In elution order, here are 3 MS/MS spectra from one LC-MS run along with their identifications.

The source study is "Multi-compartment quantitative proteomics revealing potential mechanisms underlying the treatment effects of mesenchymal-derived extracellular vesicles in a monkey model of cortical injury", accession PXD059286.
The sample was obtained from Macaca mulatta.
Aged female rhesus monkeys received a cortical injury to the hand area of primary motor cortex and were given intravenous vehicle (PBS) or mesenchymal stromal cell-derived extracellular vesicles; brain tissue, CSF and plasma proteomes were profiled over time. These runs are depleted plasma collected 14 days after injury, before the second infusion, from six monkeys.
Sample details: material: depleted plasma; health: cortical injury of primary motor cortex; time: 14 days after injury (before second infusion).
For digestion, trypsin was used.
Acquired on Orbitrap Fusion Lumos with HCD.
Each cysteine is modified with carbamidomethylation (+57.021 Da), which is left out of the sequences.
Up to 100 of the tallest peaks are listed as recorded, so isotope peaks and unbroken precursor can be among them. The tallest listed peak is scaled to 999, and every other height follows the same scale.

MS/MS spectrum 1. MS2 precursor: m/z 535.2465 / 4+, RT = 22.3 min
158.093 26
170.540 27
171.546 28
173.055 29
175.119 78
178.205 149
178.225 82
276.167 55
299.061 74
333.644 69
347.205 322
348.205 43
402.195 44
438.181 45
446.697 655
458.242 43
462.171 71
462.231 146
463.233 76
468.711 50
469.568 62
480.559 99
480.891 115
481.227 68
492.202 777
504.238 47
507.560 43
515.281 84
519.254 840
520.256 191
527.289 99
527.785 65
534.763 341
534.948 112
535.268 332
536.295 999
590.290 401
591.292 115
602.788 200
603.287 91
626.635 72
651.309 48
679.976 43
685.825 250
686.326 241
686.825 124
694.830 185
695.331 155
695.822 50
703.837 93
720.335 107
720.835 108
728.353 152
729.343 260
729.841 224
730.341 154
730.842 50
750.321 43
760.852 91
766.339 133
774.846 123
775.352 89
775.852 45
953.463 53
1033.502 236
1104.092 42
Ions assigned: 175.12 y_1 +R, 276.17 y_2 +T, 347.21 y_3 +A, 462.23 y_4 +D, 519.25 y_5 +G, 590.29 y_6 +A, 750.32 y_7 +C, 728.35 b_6, 953.46 b_8 +PQ, 602.79 b_11++ +HGG, 402.20 b_11+++, 651.31 b_12++ +P, 694.83 b_13++ +S, 774.85 b_14++ +C, 158.09 y_1-NH3, 685.83 b_13-H2O++, 766.34 b_14-NH3++, 173.06 GD internal, 348.21 y_3 13C, 463.23 y_4 13C, 520.26 y_5 13C, 591.29 y_6 13C, 603.29 b_11++ 13C, 686.33 b_13-H2O++ 13C, 686.83 b_13-H2O++ 13C2, 695.33 b_13++ 13C, 775.35 b_14++ 13C, 775.85 b_14++ 13C2
Leading candidate: TCNRPVPQHGGPSCAGDATR
Confidence in the match: high, 99%

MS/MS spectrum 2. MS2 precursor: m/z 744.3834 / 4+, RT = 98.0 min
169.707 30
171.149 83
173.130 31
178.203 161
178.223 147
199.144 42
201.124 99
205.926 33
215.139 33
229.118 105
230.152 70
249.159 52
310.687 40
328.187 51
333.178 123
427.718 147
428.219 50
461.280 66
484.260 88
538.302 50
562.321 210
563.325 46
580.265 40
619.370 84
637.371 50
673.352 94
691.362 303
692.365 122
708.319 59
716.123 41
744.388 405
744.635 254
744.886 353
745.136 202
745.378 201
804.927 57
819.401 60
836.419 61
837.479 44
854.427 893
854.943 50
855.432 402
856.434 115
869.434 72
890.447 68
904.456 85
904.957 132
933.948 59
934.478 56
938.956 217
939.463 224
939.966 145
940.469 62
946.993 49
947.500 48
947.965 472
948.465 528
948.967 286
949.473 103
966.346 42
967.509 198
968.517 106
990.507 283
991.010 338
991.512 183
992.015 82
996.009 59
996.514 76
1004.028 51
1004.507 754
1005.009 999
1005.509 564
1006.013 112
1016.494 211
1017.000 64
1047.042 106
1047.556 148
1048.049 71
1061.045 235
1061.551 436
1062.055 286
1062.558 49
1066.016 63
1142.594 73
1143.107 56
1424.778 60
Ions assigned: 333.18 y_3 +GEK, 562.32 y_5 +TK, 691.36 y_6 +E, 854.43 y_7 +Y, 427.72 y_7++, 967.51 y_8 +I, 484.26 y_8++, 819.40 b_13++, 904.46 b_15++ +VA, 947.97 b_16++ +S, 1004.51 b_17++ +L, 1061.05 b_18++ +I, 1142.59 b_19++ +Y, 673.35 y_6-H2O, 836.42 y_7-H2O, 938.96 b_16-H2O++, 744.39 precursor++++, 173.13 SL-CO internal, 201.12 SL internal, 215.14 TL internal, 230.15 TK internal, 428.22 y_7++ 13C, 563.33 y_5 13C, 692.37 y_6 13C, 744.64 precursor++++ 13C, 744.89 precursor++++ 13C2, 745.14 precursor++++ 13C3, 855.43 y_7 13C, 856.43 y_7 13C2, 904.96 b_15++ 13C, 939.46 b_16-H2O++ 13C, 939.97 b_16-H2O++ 13C2, 940.47 b_16-H2O++ 13C3, 948.47 b_16++ 13C, 948.97 b_16++ 13C2, 949.47 b_16++ 13C3, 968.52 y_8 13C, 1005.01 b_17++ 13C, 1005.51 b_17++ 13C2, 1006.01 b_17++ 13C3, 1061.55 b_18++ 13C, 1062.06 b_18++ 13C2, 1062.56 b_18++ 13C3
Leading candidate: DGNTLTYYRRPWNVASLIYETKGEK
Confidence in the match: fairly high, 90%

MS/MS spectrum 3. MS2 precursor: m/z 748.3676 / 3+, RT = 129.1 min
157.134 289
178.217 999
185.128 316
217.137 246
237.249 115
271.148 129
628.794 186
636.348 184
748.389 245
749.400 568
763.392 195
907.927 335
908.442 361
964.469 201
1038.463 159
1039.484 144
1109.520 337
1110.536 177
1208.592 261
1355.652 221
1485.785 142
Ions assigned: 636.35 y_5, 1109.52 y_10, 1208.59 y_11 +V, 1355.65 y_12 +F, 763.39 y_14++ +GL, 907.93 y_16++ +CE, 964.47 y_17++ +L, 185.13 b_2 +AL, 157.13 a_2
Leading candidate: ALMLCEGLFVADATDFEGRK
Confidence in the match: fairly high, 90%